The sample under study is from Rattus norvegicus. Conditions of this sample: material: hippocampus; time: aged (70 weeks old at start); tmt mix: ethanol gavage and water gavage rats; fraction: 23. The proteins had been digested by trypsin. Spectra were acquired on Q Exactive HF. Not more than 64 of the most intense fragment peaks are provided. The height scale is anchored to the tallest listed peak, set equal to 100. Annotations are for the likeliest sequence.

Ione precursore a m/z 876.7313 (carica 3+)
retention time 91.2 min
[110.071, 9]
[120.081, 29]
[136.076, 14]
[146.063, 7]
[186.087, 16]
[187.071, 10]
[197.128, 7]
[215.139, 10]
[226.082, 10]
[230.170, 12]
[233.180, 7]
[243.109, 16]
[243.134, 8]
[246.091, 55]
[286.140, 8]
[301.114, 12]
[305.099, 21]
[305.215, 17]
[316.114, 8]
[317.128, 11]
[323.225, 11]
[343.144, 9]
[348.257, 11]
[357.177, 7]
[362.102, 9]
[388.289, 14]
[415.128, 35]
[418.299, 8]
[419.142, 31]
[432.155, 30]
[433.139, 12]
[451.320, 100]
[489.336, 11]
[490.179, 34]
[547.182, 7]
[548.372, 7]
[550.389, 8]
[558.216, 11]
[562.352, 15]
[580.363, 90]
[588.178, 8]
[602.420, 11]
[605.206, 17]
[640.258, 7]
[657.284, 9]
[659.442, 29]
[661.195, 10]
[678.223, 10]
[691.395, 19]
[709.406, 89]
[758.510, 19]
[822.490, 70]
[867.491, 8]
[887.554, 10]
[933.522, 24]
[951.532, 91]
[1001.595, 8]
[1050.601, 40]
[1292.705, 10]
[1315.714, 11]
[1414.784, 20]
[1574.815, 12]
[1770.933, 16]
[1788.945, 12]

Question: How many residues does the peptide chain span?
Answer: 20 amino acid residues.

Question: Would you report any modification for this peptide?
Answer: Yes. Reportable: acetylation on the N-terminus and a TMTpro tag on K20.

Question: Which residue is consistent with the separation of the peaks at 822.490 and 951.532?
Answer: The difference is 129.042, which corresponds to glutamate (E), residue mass 129.043.

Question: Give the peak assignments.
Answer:
- y1, 451.320
- y5, 951.532
- y2, 580.363
- y3, 709.406
- y4, 822.490
- MN internal, 246.091
- y6, 1050.601
- b4, 490.179
- b3, 419.142
- MNAD internal, 432.155
- y5-H2O, 933.522
- b2, 305.099
- y3-H2O, 691.395
- intact tag, 305.215
- b5, 605.206
- NA internal, 186.087
- NQ internal, 243.109
- y2-H2O, 562.352
- NAD internal, 301.114
- ADMD internal, 433.139
- MNA internal, 317.128
- y8, 1292.705
- EL-CO internal, 215.139
- AD internal, 187.071
- DMD internal, 362.102
- b5-NH3, 588.178
- EL internal, 243.134
- DAE internal, 316.114
- DAV internal, 286.140
- QVE internal, 357.177
- a1, 146.063

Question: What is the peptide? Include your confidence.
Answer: [Acetyl]-MMNADMDAVDAENQVELEEK[TMTpro] [0.99]